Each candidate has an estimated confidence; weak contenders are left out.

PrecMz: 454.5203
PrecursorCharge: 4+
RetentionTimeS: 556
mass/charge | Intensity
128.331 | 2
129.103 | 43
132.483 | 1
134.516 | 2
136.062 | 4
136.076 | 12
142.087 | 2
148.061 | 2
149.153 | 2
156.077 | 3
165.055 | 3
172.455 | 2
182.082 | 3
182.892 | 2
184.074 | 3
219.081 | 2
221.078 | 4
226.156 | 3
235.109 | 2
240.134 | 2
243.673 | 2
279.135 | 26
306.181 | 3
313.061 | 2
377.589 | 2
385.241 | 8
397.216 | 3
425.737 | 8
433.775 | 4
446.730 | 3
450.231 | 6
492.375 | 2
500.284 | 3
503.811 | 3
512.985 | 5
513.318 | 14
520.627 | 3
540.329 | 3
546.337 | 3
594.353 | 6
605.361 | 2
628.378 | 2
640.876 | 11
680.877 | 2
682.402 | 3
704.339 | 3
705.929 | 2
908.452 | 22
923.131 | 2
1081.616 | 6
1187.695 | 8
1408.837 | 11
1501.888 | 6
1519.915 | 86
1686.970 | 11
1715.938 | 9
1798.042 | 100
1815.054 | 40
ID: KKAKGDVKKKGRPDPY [0.90]
Mods: none
Theoretical neutral mass: 1814.0527 Da
Error: -0.3 ppm
Matched intensity: 39%
Source protein: RRP12-like protein (RRP12, Q5JTH9)
Protein positions: 1236-1251
Neutral mass: 1814.052 Da
Identified fragments: 129.103 = b2++, 136.076 = immonium Y, 182.082 = y1, 279.135 = y2, 306.181 = b6-NH3++, 512.985 = b14+++, 594.353 = y10++, 628.378 = b6, 704.339 = y6, 1187.695 = y10, 1519.915 = b14-NH3, 1686.970 = y15

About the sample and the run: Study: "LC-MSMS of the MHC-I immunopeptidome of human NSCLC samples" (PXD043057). Biological source: Homo sapiens. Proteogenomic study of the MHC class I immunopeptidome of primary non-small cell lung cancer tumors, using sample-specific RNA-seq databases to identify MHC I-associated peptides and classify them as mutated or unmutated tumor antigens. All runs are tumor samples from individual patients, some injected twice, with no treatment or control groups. Sample details: material: lung tumor tissue; clinical group: non-small cell lung carcinoma; extract: MHC class I immunoprecipitation (W6/32), eluted peptides. Undigested sample; no protease applied. Acquired on orbitrap.